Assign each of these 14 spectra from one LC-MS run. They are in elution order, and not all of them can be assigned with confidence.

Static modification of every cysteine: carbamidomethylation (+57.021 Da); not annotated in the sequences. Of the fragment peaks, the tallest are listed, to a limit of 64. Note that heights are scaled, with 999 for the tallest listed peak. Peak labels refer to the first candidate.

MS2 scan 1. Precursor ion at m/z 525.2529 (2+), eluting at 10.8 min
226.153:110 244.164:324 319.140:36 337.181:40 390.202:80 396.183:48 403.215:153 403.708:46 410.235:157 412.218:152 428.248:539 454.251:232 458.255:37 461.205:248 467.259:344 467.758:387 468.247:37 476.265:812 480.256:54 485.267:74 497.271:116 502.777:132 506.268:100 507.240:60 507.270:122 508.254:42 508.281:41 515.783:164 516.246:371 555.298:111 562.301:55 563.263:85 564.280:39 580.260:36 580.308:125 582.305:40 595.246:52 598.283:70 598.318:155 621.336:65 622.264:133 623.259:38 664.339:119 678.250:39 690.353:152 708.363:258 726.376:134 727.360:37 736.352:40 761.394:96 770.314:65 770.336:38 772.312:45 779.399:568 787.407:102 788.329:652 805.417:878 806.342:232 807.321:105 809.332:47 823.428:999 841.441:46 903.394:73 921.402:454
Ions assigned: 244.16 is y2, 428.25 is y4, 595.25 is y5, 921.40 is y8, 461.21 is y8^2+, 226.15 is b2, 806.34 is b7, 903.39 is b8, 410.24 is y4-H2O, 497.27 is y5-H3PO4, 598.32 is y6-H3PO4, 726.38 is y7-H3PO4, 807.32 is y7-NH3, 823.43 is y8-H3PO4, 412.22 is y8-H3PO4^2+, 621.34 is b6-H3PO4, 708.36 is b7-H3PO4, 788.33 is b7-H2O, 805.42 is b8-H3PO4, 403.22 is b8-H3PO4^2+, 476.27 is precursor-H3PO4^2+, 516.25 is precursor-H2O^2+, 678.25 is int. PQTS(ph)PS
Likeliest peptide: KPQTS(ph)PSPK
Match confidence: 98%
Next best: n/a
Mods: phosphorylation on S5 | Chemical formula: C42H73N12O17P | Monoisotopic mass: 1048.4954 Da | Error: -4.0 ppm | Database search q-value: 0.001

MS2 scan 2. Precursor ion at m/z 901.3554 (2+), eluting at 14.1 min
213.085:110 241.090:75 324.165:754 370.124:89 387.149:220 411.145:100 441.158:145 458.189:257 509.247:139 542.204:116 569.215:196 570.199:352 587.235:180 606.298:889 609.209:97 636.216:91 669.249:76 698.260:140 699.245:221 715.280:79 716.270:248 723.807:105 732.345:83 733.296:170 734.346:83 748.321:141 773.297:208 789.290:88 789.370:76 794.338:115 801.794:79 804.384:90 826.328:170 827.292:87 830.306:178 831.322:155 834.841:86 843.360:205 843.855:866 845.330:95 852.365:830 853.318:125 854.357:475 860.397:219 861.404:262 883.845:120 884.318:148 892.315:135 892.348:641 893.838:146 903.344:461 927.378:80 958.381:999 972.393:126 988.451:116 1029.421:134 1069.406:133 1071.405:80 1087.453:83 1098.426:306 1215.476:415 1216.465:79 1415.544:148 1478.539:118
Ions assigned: 324.17 is y3, 509.25 is y5, 606.30 is y6, 773.30 is y7, 830.31 is y8, 958.38 is y10, 1215.48 is y12, 1415.54 is y14, 387.15 is b3, 458.19 is b4, 587.24 is b5, 716.27 is b6, 972.39 is b9, 1029.42 is b10, 1478.54 is b14, 732.35 is y8-H3PO4, 860.40 is y10-H3PO4, 988.45 is y11-H3PO4, 1069.41 is y11-NH3, 723.81 is y15-H3PO4^2+, 370.12 is b3-NH3, 441.16 is b4-NH3, 569.22 is b5-H2O, 570.20 is b5-NH3, 698.26 is b6-H2O, 699.25 is b6-NH3, 826.33 is b7-H2O, 827.29 is b7-NH3, 884.32 is b8-NH3, 1098.43 is b11-H3PO4, 852.37 is precursor-H3PO4^2+, 892.35 is precursor-H2O^2+
Likeliest peptide: QEEAEEQGAGS(ph)PGQPAH
Match confidence: 99%
Next best: n/a
Mods: phosphorylation on S11 | Chemical formula: C69H105N22O33P | Monoisotopic mass: 1800.6952 Da | Error: +0.6 ppm | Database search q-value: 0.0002

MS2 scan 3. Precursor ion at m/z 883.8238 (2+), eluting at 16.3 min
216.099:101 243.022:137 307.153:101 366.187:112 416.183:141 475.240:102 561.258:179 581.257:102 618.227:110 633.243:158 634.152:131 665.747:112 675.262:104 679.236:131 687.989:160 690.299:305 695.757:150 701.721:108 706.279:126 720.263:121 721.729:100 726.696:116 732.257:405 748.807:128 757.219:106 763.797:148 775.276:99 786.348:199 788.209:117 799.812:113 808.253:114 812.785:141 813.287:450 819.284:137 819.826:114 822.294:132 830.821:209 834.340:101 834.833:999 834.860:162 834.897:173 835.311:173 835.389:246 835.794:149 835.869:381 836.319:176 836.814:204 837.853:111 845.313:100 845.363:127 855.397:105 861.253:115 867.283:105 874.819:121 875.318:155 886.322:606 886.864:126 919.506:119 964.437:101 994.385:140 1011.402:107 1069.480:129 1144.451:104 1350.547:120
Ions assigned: 561.26 is y4, 690.30 is y5, 812.79 is y13^2+, 861.25 is b8, 679.24 is y11-NH3^2+, 763.80 is y13-H3PO4^2+, 834.83 is precursor-H3PO4^2+, 874.82 is precursor-H2O^2+, 875.32 is precursor-NH3^2+
Likeliest peptide: AAYSGES(ph)DSEEEQER
Match confidence: 20%
Next best: AAYS(ph)GESDSEEEQER - 15%

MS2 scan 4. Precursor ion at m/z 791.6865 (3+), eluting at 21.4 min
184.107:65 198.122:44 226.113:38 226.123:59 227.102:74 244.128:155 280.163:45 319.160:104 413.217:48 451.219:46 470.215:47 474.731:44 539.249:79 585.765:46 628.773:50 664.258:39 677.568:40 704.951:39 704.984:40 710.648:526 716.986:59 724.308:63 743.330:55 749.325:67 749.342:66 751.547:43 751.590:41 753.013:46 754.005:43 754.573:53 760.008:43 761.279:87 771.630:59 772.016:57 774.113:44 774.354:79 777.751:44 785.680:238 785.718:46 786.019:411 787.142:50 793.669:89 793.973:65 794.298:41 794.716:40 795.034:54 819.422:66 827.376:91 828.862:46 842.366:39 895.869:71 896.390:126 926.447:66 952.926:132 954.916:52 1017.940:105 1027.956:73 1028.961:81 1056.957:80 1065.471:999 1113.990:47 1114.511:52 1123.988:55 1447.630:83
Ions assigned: 319.16 is y3, 819.42 is y7, 474.73 is y8^2+, 539.25 is y9^2+, 1447.63 is y13, 724.31 is y13^2+, 895.87 is y16^2+, 1065.47 is y19^2+, 710.65 is y19^3+, 244.13 is b2, 827.38 is b7, 926.45 is b8, 1027.96 is b18^2+, 1113.99 is b20^2+, 1056.96 is y19-NH3^2+, 226.12 is b2-H2O, 227.10 is b2-NH3, 785.68 is precursor-H2O^3+, 786.02 is precursor-NH3^3+
Likeliest peptide: DKPEIEDVGS(-h2o)DEEEEKKDGDK
Match confidence: 25%
Next best: DKPEIEDVGSD(-h2o)EEEEKKDGDK - 5%

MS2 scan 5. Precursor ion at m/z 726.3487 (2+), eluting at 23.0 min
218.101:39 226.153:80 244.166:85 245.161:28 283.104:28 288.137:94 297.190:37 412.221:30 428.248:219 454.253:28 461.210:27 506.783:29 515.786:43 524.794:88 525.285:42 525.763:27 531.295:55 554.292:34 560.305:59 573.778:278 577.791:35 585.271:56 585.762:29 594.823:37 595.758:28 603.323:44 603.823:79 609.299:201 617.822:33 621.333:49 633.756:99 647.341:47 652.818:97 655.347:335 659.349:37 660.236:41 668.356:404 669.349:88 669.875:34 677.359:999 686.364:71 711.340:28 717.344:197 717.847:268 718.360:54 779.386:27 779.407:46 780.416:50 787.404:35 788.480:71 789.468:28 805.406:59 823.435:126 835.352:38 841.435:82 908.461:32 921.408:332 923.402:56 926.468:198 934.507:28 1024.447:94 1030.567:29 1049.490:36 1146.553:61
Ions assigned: 244.17 is y2, 428.25 is y4, 921.41 is y8, 461.21 is y8^2+, 1049.49 is y9, 1146.55 is y10, 573.78 is y10^2+, 609.30 is y11^2+, 652.82 is y12^2+, 531.30 is b5, 1024.45 is b9, 226.15 is y2-H2O, 823.44 is y8-H3PO4, 412.22 is y8-H3PO4^2+, 524.79 is y10-H3PO4^2+, 560.31 is y11-H3PO4^2+, 603.82 is y12-H3PO4^2+, 288.14 is b3-H2O, 926.47 is b9-H3PO4, 595.76 is b11-H2O^2+, 677.36 is precursor-H3PO4^2+, 717.34 is precursor-H2O^2+, 717.85 is precursor-NH3^2+, 297.19 is int. APK
Likeliest peptide: FSAPKPQTS(ph)PSPK
Match confidence: 90%
Next best: FSAPKPQT(ph)SPSPK - 10%
Mods: phosphorylation on S9 | Chemical formula: C62H99N16O22P | Monoisotopic mass: 1450.6857 Da | Error: -2.0 ppm | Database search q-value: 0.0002

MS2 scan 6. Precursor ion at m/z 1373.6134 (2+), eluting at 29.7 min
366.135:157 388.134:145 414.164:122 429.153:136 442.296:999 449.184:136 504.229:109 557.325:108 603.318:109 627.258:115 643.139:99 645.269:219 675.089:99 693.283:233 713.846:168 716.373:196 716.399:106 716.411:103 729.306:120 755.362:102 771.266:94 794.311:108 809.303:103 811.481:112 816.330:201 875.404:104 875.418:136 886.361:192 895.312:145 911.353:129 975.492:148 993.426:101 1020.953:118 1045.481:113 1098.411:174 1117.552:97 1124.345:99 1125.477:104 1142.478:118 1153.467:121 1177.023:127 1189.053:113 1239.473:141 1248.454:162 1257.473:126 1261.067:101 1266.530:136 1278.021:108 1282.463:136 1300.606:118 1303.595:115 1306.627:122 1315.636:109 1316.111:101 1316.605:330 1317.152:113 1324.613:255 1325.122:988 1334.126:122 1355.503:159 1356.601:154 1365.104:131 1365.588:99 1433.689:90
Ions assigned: 442.30 is y4, 557.33 is y5, 1117.55 is y11, 645.27 is b5, 1142.48 is b9, 1257.47 is b10, 627.26 is b5-H2O, 1239.47 is b10-H2O, 1324.61 is precursor-H3PO4^2+, 1365.10 is precursor-NH3^2+, 388.13 is int. EEE
Likeliest peptide: EKEEET(ph)KTSN(deam)GDLSDSTVSADPVVK
Match confidence: 35%
Next best: EKEEETKTS(ph)NGDLSDSTVSADPVVK selected as M+1 - 10%; EKEEETKTSNGDLS(ph)DSTVSADPVVK selected as M+1 - 10%

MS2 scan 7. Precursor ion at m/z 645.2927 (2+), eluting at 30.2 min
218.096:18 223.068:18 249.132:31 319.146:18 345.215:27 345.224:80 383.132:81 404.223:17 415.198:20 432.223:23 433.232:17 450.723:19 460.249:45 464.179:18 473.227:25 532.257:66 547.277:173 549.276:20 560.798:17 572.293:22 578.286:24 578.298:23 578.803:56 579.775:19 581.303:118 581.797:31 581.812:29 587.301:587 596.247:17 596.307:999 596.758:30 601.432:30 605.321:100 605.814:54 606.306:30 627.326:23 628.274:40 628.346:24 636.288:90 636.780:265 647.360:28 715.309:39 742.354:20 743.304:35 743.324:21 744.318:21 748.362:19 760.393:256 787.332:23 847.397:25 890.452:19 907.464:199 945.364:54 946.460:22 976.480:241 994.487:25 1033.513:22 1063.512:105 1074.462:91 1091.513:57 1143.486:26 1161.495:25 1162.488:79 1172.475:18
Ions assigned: 345.22 is y3, 460.25 is y4, 547.28 is y5, 760.39 is y7, 907.46 is y8, 1074.46 is y9, 1161.50 is y10, 383.13 is b3, 743.30 is b6, 945.36 is b8, 628.35 is y6-H2O, 890.45 is y8-NH3, 976.48 is y9-H3PO4, 1063.51 is y10-H3PO4, 1143.49 is y10-H2O, 532.26 is y10-H3PO4^2+, 432.22 is b4-H3PO4, 847.40 is b8-H3PO4, 464.18 is b8-H2O^2+, 946.46 is b9-H3PO4, 596.31 is precursor-H3PO4^2+, 636.29 is precursor-H2O^2+, 636.78 is precursor-NH3^2+
Likeliest peptide: KSS(ph)FNVSDVAR
Match confidence: 95%
Next best: n/a
Mods: phosphorylation on S3 | Chemical formula: C51H85N16O21P | Monoisotopic mass: 1288.5813 Da | Error: -8.1 ppm | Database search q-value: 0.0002

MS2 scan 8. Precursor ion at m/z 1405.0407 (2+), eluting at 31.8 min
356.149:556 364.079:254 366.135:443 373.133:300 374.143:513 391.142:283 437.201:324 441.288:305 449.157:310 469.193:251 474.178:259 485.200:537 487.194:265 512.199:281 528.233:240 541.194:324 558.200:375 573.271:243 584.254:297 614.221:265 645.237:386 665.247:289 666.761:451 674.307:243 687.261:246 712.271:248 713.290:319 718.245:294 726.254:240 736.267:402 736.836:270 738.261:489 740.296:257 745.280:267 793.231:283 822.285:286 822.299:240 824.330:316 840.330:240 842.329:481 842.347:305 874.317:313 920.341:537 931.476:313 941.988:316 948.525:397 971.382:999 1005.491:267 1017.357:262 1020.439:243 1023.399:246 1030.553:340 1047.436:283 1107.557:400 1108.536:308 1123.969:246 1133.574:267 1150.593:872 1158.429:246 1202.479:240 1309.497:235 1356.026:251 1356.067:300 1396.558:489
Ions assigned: 391.14 is y3, 736.27 is y6, 487.19 is b4, 584.25 is b5, 713.29 is b6, 842.35 is b7, 971.38 is b8, 373.13 is y3-H2O, 718.25 is y6-H2O, 469.19 is b4-H2O, 824.33 is b7-H2O
Likeliest peptide: VEEEPEEEPEETAEDTTEDTEQDE
Match confidence: 90%
Next best: n/a
Mods: none | Chemical formula: C111H165N25O60 | Monoisotopic mass: 2808.0629 Da | Error: +1.4 ppm | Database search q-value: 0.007

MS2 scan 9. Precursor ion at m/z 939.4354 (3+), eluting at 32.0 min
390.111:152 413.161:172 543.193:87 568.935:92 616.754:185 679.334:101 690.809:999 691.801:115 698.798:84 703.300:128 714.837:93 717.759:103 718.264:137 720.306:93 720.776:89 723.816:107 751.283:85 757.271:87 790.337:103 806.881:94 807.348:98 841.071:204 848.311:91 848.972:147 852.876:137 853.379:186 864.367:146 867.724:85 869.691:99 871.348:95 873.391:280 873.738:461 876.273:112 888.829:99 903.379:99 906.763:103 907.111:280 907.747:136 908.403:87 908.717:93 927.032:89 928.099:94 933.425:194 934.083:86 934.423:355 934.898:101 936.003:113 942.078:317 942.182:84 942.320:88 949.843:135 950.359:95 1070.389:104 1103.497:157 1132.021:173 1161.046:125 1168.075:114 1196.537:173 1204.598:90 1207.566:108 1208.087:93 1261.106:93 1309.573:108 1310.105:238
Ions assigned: 1204.60 is y13, 1103.50 is y21^2+, 1132.02 is y22^2+, 1196.54 is y23^2+, 1309.57 is y25^2+, 873.39 is y25^3+, 934.42 is b9, 714.84 is b13-NH3^2+, 903.38 is b16-H2O^2+, 906.76 is precursor-H3PO4^3+, 933.43 is precursor-H2O^3+
Likeliest peptide: PTPEEGPPELNRQS(ph)PNSSSAAASVASR
Match confidence: 25%
Next best: PTPEEGPPELNRQSPNSSS(ph)AAASVASR - 10%; PTPEEGPPELNRQSPNSS(ph)SAAASVASR - 5%; PTPEEGPPELNRQSPNSSSAAAS(ph)VASR - 5%

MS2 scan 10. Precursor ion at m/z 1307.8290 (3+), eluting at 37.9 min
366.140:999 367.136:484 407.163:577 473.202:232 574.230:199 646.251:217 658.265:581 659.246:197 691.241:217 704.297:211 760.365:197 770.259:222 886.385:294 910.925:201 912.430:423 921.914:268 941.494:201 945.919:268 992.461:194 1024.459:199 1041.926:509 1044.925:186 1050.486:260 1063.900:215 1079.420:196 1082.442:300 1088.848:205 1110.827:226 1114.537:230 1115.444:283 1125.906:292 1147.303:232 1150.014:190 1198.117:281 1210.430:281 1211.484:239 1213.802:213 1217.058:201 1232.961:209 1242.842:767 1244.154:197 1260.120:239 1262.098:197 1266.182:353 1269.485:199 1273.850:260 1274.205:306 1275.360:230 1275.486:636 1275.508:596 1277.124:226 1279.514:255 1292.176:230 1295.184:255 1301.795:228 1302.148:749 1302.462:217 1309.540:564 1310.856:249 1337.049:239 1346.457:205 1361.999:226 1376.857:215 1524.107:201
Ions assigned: 1088.85 is y17^2+, 1346.46 is y21^2+, 658.27 is b7, 886.39 is b9, 921.91 is b17^2+, 1232.96 is y20-H3PO4^2+, 1302.15 is precursor-NH3^3+
Likeliest peptide: SPSEAADEVCALEEKEPQKNES(ph)S(ph)NAS(ph)EEEACEK
Match confidence: 45%
Next best: n/a

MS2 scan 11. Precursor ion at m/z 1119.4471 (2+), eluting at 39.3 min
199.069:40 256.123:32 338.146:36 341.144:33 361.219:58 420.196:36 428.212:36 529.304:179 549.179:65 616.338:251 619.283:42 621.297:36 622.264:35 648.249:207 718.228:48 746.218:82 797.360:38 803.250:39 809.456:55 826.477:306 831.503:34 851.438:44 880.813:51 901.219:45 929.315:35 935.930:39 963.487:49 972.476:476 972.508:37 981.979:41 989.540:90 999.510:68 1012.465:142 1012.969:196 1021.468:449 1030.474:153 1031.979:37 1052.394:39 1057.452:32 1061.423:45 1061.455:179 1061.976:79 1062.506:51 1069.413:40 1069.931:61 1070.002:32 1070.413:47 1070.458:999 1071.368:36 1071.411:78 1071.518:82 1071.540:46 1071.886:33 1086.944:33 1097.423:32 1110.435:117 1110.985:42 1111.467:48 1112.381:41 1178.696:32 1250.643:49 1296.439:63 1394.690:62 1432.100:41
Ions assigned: 361.22 is y3, 529.30 is y5, 616.34 is y6, 826.48 is y8, 989.54 is y9, 1250.64 is y12, 1394.69 is y14, 901.22 is b7, 809.46 is y8-NH3, 972.51 is y9-NH3, 746.22 is b6-H3PO4, 803.25 is b7-H3PO4, 1070.46 is precursor-H3PO4^2+, 1110.44 is precursor-H2O^2+
Likeliest peptide: S(ph)RS(ph)S(ph)SVGSSSSYPISPAVSR
Match confidence: 30%
Next best: S(ph)RSS(ph)S(ph)VGSSSSYPISPAVSR - 25%; S(ph)RS(ph)SS(ph)VGSSSSYPISPAVSR - 25%; SRS(ph)S(ph)S(ph)VGSSSSYPISPAVSR - 10%

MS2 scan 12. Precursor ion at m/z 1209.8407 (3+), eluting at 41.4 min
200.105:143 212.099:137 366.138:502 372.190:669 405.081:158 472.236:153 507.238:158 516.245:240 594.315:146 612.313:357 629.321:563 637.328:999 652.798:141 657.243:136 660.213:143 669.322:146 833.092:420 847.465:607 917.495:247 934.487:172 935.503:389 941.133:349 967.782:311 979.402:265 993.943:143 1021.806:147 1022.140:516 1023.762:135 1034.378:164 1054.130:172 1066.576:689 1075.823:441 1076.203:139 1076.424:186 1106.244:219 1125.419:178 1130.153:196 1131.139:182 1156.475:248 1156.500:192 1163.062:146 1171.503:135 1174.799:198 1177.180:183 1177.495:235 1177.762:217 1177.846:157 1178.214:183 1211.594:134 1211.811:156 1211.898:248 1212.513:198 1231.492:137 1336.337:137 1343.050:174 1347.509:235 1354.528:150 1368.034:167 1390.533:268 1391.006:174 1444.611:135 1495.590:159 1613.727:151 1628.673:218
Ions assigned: 507.24 is y5, 979.40 is y9, 652.80 is y12^2+, 1125.42 is y21^2+, 1390.53 is y27^2+, 1495.59 is y29^2+, 372.19 is b4, 637.33 is b7, 847.47 is b9, 934.49 is b10, 1076.42 is y21-H3PO4^2+
Likeliest peptide: ATAQPPAPLSPDSGSPS(ph)PDSGSAS(ph)PVEEEDVGSSEK selected as M+1
Match confidence: 30%
Next best: ATAQPPAPLSPDSGSPSPDSGS(ph)AS(ph)PVEEEDVGSSEK selected as M+1 - 10%; ATAQPPAPLSPDSGSPSPDS(ph)GSAS(ph)PVEEEDVGSSEK selected as M+1 - 5%; ATAQPPAPLSPDSGSPS(ph)PDSGS(ph)ASPVEEEDVGSSEK selected as M+1 - 5%

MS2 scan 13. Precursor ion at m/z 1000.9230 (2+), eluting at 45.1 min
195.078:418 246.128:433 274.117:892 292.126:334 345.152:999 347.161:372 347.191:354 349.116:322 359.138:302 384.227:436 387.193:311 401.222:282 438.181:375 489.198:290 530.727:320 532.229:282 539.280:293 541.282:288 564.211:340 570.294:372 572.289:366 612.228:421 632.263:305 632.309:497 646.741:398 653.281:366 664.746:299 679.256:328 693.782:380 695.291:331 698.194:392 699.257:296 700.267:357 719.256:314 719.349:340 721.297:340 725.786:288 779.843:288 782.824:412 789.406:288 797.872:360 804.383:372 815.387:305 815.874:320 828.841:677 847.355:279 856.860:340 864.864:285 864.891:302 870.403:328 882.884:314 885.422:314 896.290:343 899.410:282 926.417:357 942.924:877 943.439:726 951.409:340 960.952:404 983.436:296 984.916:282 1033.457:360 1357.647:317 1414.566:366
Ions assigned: no assignments
Likeliest peptide: no peptide assigned

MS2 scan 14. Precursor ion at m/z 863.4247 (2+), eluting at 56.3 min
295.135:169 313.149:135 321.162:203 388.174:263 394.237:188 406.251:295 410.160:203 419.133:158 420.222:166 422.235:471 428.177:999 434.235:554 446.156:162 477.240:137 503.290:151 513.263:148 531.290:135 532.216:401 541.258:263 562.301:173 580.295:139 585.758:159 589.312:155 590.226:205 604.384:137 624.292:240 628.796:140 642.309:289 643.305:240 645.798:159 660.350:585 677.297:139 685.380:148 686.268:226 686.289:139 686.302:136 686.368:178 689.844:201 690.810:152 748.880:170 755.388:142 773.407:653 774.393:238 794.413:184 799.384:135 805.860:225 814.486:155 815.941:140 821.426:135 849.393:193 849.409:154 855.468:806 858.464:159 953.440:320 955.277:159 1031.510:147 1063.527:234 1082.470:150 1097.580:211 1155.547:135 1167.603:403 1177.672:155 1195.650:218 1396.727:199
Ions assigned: 589.31 is y5, 773.41 is y7, 1097.58 is y11, 419.13 is b4, 532.22 is b5, 953.44 is b10, 755.39 is y7-H2O, 321.16 is b4-H3PO4, 434.24 is b5-H3PO4, 531.29 is b6-H3PO4, 855.47 is b10-H3PO4, 1167.60 is b13-H3PO4, 313.15 is int. PSQ, 428.18 is int. PSQD, 541.26 is int. PSQDI, 642.31 is int. PSQDIT
Likeliest peptide: GS(ph)PPLPAGPVPSQDITL
Match confidence: 85%
Next best: n/a
Mods: phosphorylation on S2 | Chemical formula: C74H121N18O27P | Monoisotopic mass: 1724.8386 Da | Error: -2.2 ppm | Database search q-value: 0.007

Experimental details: The material is from Homo sapiens. The proteins had been digested by trypsin. What were the spectra measured on? autoflex.